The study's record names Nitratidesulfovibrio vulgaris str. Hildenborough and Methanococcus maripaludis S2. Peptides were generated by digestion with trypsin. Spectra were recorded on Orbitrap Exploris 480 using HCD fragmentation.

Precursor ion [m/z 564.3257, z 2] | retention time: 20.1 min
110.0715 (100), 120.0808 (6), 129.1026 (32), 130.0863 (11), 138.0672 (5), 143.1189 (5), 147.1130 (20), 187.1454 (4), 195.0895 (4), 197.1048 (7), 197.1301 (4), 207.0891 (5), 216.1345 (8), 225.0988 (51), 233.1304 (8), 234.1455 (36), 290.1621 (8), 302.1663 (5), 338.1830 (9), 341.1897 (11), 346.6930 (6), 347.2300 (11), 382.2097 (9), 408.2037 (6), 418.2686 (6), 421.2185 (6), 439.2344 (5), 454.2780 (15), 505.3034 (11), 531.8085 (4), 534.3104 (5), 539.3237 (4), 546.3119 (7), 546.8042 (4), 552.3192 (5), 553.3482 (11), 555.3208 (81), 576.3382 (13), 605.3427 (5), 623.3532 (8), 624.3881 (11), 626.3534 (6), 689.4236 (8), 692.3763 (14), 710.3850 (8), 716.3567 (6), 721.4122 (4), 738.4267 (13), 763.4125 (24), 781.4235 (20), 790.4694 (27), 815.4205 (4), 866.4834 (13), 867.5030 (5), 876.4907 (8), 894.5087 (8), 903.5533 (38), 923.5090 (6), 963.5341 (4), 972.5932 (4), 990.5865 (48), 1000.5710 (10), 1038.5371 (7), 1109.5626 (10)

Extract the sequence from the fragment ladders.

With a charge of 2+, the precursor at m/z 564.3257 amounts to 1126.637 Da as a neutral molecule.

Starting from water plus a proton (19.018), the y series reads from the C-terminus:
y1 147.1130: +128.0952 = K
y2 234.1455: +87.0325 = S
y3 347.2300: +113.0845 = L/I
y4 418.2686: +71.0386 = A
y5 505.3034: +87.0348 = S
y6 576.3382: +71.0348 = A
y7 689.4236: +113.0854 = L/I
y8 790.4694: +101.0458 = T
y9 903.5533: +113.0839 = L/I
y10 990.5865: +87.0332 = S
From the last y ion to the whole peptide (MH+): 137.06 = H

Reading from the N-terminal end, the b series starts at a proton (1.007):
b2 225.0988: +224.0915 = a mass that would fit H + S
b3 338.1830: +113.0842 = L/I
b4 439.2344: +101.0514 = T
b5 552.3192: +113.0848 = L/I
b6 623.3532: +71.0340 = A
b7 710.3850: +87.0318 = S
b8 781.4235: +71.0385 = A
b9 894.5087: +113.0852 = L/I
The last b ion falls 215.12 short of MH+ minus water, which corresponds to a mass that would fit K + S

The peptide comes out as HSITLASALSK, calculated mass 1126.635 Da. The mass differences alone cannot distinguish L from I.

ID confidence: 0.99
Assignments:
147.1130: y1
234.1455: y2
347.2300: y3
418.2686: y4
505.3034: y5
576.3382: y6
689.4236: y7
790.4694: y8
903.5533: y9
990.5865: y10
225.0988: b2
338.1830: b3
439.2344: b4
552.3192: b5
623.3532: b6
710.3850: b7
781.4235: b8
894.5087: b9
129.1026: y1-H2O
130.0863: y1-NH3
216.1345: y2-H2O
207.0891: b2-H2O
421.2185: b4-H2O
534.3104: b5-H2O
605.3427: b6-H2O
692.3763: b7-H2O
346.6930: b7-H2O++
763.4125: b8-H2O
382.2097: b8-H2O++
876.4907: b9-H2O
963.5341: b10-H2O
197.1048: a2
555.3208: precursor-H2O++
110.0715: immonium H